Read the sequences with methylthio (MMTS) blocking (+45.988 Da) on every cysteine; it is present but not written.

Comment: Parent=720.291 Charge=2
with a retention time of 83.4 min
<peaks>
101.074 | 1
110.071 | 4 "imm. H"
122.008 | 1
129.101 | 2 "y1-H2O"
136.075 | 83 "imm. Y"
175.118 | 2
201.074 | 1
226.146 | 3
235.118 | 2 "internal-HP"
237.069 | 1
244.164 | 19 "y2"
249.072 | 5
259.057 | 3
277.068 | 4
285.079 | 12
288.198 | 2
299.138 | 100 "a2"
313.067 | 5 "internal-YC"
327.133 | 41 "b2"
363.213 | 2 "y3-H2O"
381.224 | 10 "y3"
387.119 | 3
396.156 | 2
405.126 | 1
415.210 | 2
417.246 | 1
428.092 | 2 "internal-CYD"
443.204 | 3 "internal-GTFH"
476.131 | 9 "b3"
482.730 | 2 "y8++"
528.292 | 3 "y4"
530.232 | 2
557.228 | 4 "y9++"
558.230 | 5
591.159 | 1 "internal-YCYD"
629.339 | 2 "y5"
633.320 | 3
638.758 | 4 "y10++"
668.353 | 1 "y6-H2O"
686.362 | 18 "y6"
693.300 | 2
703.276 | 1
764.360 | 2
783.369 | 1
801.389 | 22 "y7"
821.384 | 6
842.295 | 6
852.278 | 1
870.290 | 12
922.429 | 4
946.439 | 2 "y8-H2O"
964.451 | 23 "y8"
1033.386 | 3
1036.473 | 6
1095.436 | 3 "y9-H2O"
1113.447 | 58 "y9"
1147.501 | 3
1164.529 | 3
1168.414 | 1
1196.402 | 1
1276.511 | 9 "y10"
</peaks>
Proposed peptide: YYCYDGTFHPK
Match probability: 99%
Other contenders: none
Mods: only the fixed ones; Bonds covered: 9 of 10; Organism: Heligmosomoides polygyrus; Neutral mass: 1438.567 Da; Stretches of unproven order: P10-K11

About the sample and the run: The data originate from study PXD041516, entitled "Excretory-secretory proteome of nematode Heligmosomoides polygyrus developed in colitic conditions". Source organism: Heligmosomoides polygyrus bakeri. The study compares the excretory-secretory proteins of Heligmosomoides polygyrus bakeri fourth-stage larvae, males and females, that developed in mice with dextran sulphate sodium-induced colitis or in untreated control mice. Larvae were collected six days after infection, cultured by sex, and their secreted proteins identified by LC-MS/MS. The sample: material: excretory-secretory products; time: L4 stage (6 days post infection). Digestion: trypsin. Measured on LTQ Orbitrap Elite.